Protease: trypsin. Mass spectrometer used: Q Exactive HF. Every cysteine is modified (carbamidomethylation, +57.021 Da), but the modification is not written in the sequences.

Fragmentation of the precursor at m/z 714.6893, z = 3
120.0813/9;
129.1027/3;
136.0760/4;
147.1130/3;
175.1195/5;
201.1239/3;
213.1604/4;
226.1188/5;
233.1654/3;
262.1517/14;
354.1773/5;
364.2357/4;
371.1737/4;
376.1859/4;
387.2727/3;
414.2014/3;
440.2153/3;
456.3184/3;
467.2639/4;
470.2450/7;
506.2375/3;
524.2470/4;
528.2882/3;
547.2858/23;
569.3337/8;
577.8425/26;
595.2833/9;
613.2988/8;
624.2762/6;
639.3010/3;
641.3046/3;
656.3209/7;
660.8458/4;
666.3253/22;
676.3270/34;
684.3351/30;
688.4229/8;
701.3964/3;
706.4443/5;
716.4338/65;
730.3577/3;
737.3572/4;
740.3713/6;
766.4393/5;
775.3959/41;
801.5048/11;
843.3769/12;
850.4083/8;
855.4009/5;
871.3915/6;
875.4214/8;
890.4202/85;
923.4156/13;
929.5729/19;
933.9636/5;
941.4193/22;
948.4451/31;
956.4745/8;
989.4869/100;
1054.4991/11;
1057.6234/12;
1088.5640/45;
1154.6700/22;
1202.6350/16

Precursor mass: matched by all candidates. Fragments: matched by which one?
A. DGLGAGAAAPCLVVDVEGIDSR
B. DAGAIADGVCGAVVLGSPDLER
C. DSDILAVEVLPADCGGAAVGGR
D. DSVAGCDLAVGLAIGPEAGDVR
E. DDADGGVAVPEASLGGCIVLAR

DGLGAGAAAPCLVVDVEGIDSR, labeled A. b and y ions matched: 13 for A, 1 for B, 1 for C, 1 for D and 1 for E.

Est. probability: 99%
Fragment matches: 989.49 y9 | 890.42 y8 | 1088.56 y10 | 775.40 y7 | 676.33 y6 | 684.34 b9 | 547.29 y5 | 941.42 b11 | 666.33 b9-H2O | 262.15 y2 | 923.42 b11-H2O | 1054.50 b12 | 595.28 b8-H2O | 613.30 b8 | 470.25 internal PCLV | 175.12 y1 | 371.17 internal PCL | 524.25 b7-H2O | 213.16 internal LV | 414.20 b5